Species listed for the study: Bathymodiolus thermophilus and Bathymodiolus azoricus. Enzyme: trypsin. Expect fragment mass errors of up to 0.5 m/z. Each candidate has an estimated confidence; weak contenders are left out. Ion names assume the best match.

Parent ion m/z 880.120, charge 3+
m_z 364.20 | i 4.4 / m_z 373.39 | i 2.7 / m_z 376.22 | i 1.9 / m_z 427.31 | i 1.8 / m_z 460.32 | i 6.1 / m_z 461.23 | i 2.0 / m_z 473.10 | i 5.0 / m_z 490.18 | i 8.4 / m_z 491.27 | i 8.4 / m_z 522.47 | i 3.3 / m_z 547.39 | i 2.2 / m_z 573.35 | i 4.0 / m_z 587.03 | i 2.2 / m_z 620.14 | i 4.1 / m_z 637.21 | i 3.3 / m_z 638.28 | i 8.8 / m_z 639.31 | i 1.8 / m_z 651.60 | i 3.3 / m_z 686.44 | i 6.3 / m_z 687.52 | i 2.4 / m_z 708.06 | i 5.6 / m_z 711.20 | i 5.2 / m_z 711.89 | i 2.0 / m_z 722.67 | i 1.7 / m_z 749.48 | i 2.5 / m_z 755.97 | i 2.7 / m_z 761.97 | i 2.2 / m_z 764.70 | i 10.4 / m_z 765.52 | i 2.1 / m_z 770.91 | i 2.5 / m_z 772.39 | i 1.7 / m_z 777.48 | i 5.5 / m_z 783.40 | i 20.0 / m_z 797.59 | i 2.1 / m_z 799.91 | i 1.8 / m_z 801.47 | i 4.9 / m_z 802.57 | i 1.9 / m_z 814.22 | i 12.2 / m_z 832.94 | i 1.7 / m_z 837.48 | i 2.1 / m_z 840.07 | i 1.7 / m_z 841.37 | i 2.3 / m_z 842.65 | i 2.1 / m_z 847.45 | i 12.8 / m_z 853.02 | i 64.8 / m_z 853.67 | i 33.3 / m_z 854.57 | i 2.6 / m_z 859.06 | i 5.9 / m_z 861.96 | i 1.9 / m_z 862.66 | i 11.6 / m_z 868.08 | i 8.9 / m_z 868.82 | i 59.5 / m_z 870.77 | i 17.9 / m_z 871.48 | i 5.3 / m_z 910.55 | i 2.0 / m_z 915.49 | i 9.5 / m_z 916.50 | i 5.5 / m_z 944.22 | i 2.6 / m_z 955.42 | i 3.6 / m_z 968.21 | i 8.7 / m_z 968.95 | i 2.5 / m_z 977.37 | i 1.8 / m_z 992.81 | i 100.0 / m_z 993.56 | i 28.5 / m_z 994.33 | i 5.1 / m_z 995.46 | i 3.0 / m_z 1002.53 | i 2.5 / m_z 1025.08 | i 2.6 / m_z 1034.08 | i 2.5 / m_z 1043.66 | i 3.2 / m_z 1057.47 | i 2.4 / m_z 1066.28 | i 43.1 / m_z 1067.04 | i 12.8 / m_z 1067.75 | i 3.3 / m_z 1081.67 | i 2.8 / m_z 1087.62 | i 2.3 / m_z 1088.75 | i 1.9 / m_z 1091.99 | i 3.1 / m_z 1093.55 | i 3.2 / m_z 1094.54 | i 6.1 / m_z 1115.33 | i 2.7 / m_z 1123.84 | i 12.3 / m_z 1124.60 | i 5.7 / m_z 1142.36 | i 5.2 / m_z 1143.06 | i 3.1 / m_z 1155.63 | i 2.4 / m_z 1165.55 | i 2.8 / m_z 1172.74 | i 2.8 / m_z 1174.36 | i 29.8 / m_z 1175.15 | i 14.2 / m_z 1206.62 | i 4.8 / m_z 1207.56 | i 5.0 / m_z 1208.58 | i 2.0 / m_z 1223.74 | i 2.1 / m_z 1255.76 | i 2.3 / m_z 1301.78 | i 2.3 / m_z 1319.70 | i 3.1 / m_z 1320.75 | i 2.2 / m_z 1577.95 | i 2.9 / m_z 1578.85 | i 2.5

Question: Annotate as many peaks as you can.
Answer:
- y3, 373.39
- y4, 460.32
- y5, 573.35
- y6, 686.44
- y7, 801.47
- y8, 915.49
- y9, 1043.66
- y10, 1172.74
- y11, 1301.78
- y11^2, 651.60
- y12^2, 708.06
- y13^2, 764.70
- y14^2, 814.22
- y15^2, 870.77
- y16^2, 944.22
- y17^2, 992.81
- y18^2, 1066.28
- y19^2, 1123.84
- y20^2, 1174.36
- y21^2, 1255.76
- b14^2, 862.66
- y10-NH3, 1155.63
- b4-H2O, 490.18
- b5-H2O, 637.21
- b5-NH3, 638.28
- b9-H2O, 1093.55
- b9-NH3, 1094.54
- b10-H2O, 1206.62
- b10-NH3, 1207.56
- b11-H2O, 1319.70
- b14-H2O^2, 853.67
- b16-H2O^2, 968.21
- y7-H2O or y20^3, 783.40
- y4 isotope, 461.23
- b5-NH3 isotope, 639.31
- y6 isotope, 687.52
- y7 isotope, 802.57
- y8 isotope, 916.50
- b10-NH3 isotope, 1208.58
- b11-H2O isotope, 1320.75

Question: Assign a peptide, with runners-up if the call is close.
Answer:
  QYTDM[Oxidation]PFLVILEEKNDILSPTR - confident